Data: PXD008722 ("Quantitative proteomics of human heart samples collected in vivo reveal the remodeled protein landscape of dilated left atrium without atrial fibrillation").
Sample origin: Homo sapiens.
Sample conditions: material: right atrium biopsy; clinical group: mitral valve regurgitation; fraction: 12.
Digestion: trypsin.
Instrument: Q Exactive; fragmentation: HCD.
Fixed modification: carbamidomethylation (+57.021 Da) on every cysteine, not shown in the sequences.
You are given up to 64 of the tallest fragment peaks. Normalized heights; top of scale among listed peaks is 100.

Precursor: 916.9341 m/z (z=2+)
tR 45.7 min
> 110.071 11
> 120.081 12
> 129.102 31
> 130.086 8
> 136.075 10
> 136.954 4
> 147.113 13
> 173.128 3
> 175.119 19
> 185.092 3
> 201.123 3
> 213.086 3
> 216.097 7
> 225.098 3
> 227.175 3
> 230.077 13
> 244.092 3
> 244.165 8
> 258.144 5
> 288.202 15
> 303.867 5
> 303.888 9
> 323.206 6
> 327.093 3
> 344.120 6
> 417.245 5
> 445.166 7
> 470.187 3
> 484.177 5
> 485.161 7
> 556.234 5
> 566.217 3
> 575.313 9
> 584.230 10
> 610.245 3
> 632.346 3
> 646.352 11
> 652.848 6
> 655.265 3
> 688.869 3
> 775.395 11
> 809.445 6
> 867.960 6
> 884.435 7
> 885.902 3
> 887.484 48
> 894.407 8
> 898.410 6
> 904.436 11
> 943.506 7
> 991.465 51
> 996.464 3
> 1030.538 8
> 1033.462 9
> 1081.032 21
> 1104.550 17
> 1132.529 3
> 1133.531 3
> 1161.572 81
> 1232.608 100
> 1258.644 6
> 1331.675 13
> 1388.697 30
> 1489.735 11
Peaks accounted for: 175.119 is y1 +R, 288.202 is y2 +L, 417.245 is y3 +E, 575.313 is y5 +SA, 646.352 is y6 +A, 775.395 is y7 +E, 904.436 is y8 +E, 991.465 is y9 +S, 1104.550 is y10 +L, 1161.572 is y11 +G, 1232.608 is y12 +A, 1331.675 is y13 +V, 1388.697 is y14 +G, 1489.735 is y15 +T, 344.120 is b3 +NNS(+27.99), 445.166 is b4 +T, 327.093 is b3-NH3, 484.177 is b5-H2O, 485.161 is b5-NH3, 584.230 is b6-NH3, 655.265 is b7-NH3, 173.128 is int. LS-CO, 201.123 is int. LS, 230.077 is int. NS(+27.99), 258.144 is int. TGV
Candidate: NNS(+27.99)TGVAGLSEEASAELR
Confidence: likely, 75%
Runners-up: (+27.99)-NNSTGVAGLSEEASAELR (long shot, 15%)
Observed mass: 1831.854 Da